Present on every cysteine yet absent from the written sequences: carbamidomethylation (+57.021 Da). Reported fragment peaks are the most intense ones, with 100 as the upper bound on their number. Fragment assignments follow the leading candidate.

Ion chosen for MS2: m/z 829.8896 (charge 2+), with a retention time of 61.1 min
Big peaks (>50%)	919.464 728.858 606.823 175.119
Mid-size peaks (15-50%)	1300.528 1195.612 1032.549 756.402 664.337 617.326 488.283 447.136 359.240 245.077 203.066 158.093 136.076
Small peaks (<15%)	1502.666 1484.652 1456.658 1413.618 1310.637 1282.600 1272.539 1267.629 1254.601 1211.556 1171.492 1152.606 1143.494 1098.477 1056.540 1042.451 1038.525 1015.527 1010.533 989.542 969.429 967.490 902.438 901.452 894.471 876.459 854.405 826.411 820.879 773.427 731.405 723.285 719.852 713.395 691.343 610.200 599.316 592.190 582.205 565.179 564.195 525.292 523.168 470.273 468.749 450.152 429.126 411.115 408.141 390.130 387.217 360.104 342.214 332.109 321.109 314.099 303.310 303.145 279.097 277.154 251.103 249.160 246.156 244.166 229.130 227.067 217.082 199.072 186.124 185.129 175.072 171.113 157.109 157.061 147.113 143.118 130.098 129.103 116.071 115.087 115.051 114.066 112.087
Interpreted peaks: y1+ +R = 175.119; y2+ +A = 246.156; y3+ +L = 359.240; y4+ +E = 488.283; y5+ +E = 617.326; y6+ +R = 773.427; y6++ = 387.217; y7++ +Y = 468.749; y8++ +L = 525.292; y9++ +Y = 606.823; y10++ +D = 664.337; y11++ +E = 728.858; b2+ +SD = 203.066; b3+ +E = 332.109; b4+ +D = 447.136; b5+ +Y = 610.200; b6+ +L = 723.285; b8+ +YR = 1042.451; b9+ +E = 1171.492; b10+ +E = 1300.528; b11+ +L = 1413.618; b12+ +A = 1484.652; y1-H2O+ = 157.109; y1-NH3+ = 158.093; y2-NH3+ = 229.130; y3-NH3+ = 342.214; y4-H2O+ = 470.273; y5-H2O+ = 599.316; y6-NH3+ = 756.402; y7-NH3+ = 919.464; y8-NH3+ = 1032.549; y9-NH3+ = 1195.612; y10-NH3+ = 1310.637; y11-H2O++ = 719.852; b3-H2O+ = 314.099; b4-H2O+ = 429.126; b5-H2O+ = 592.190; a2+ = 175.072; a5+ = 582.205; a9+ = 1143.494; a10+ = 1272.539; a12+ = 1456.658; precursor-H2O++ = 820.879; int LA = 185.129; int DE-CO = 217.082; int DE-H2O = 227.067; int DE = 245.077; int YL-CO = 249.160; int DY-CO = 251.103; int YL = 277.154; int DY = 279.097; int DED = 360.104; int EDY-H2O = 390.130; int EDY = 408.141; int DEDY = 523.168; Imm-R-NH3 = 112.087; Imm-Y = 136.076
Top hit: SDEDYLYREELAR
Posterior probability: 99%
Mass error: +3.8 ppm | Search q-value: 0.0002 | From protein: NADPH--cytochrome P450 reductase (Por, P37040) | Location: 569-581 | Observed mass: 1657.765 Da | Order taken from the database: S1-D2

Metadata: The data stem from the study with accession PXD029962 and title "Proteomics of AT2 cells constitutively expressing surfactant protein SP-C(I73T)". Sample from Mus musculus. Sample details: strain: C57BL/6J; material: isolated lung alveolar type 2 cells; genotype: Sftpc I73T knock-in with Emc3 deletion in AT2 cells (I73T/CreERT;Emc3 flox/flox). Peptides were generated by digestion with trypsin. Fragment spectra were generated by HCD and measured on Q Exactive HF.